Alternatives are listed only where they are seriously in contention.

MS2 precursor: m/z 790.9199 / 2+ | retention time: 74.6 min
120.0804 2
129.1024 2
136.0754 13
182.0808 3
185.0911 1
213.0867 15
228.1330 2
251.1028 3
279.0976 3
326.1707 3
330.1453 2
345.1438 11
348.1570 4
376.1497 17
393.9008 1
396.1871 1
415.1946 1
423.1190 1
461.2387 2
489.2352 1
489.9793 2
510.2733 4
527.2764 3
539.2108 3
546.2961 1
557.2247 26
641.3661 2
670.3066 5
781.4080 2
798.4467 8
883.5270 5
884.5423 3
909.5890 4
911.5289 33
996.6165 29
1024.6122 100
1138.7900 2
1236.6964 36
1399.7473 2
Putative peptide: DGSVVRALLLPDYY
Confidence: 90%
Modified residues: none
Calculated mass: 1579.8246 Da
Matched intensity: 87%
Cleavages seen: 5 of 13
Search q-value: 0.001
Measured neutral mass: 1579.825 Da
Fragment assignments:
120.0804 2 ?
129.1024 2 ?
136.0754 13 imm(Y)
182.0808 3 y1
185.0911 1 int(PD-CO)
213.0867 15 int(PD)
228.1330 2 ?
251.1028 3 int(DY-CO)
279.0976 3 int(DY)
326.1707 3 int(LPD)
330.1453 2 ?
345.1438 11 y2
348.1570 4 ?
376.1497 17 int(PDY)
393.9008 1 ?
396.1871 1 ?
415.1946 1 ?
423.1190 1 ?
461.2387 2 ?
489.2352 1 int(LPDY)
489.9793 2 ?
510.2733 4 ?
527.2764 3 ?
539.2108 3 y4-H2O
546.2961 1 ?
557.2247 26 y4
641.3661 2 ?
670.3066 5 y5
781.4080 2 ?
798.4467 8 b8
883.5270 5 ?
884.5423 3 ?
909.5890 4 ?
911.5289 33 b9
996.6165 29 a10
1024.6122 100 b10
1138.7900 2 ?
1236.6964 36 b12
1399.7473 2 b13

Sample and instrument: The sample analysed here came from Homo sapiens. Conditions of this sample: strain: C1R.B*07:02; material: B-lymphoblastoid cells; genotype: transfected with HLA-B*07:02; treatment: uninfected; extract: HLA class I peptides immunopurified with W6/32 antibody; fraction: pool 7. The spectra come from peptides that were not subjected to protease digestion. The instrument used was Q Exactive.